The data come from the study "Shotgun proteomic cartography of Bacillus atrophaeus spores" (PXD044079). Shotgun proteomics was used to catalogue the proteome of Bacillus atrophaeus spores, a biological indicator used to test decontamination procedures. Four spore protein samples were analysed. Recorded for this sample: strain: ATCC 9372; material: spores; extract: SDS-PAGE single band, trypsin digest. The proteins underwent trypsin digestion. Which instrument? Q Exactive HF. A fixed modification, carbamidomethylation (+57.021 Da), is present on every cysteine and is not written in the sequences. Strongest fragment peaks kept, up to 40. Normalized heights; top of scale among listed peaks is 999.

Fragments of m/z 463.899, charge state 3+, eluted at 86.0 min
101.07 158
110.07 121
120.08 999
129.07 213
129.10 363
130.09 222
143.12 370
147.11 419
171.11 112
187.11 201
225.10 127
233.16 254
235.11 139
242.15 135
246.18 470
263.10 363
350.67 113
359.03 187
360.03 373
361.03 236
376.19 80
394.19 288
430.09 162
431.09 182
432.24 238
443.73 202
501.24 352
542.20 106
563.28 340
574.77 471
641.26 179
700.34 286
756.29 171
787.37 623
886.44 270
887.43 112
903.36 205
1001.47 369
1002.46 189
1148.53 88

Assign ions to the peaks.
[(147.11, "y1"), (246.18, "y2"), (432.24, "y4"), (563.28, "y5"), (700.34, "y6"), (350.67, "y6++"), (787.37, "y7"), (394.19, "y7++"), (886.44, "y8"), (443.73, "y8++"), (1001.47, "y9"), (501.24, "y9++"), (1148.53, "y10"), (574.77, "y10++"), (129.07, "b2"), (242.15, "b3"), (129.10, "y1-H2O"), (130.09, "y1-NH3"), (101.07, "a2"), (143.12, "internal-GL-CO"), (171.11, "internal-GL"), (187.11, "internal-VS"), (225.10, "internal-SH"), (235.11, "internal-FD-CO"), (263.10, "internal-FD"), (376.19, "internal-LFD"), (110.07, "H immonium"), (120.08, "F immonium")]

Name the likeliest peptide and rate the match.
1. AGLFDVSHMGEVK	99%

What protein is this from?
Aminomethyltransferase (gcvT, A0ABN3ZFM5), residues 44 to 56.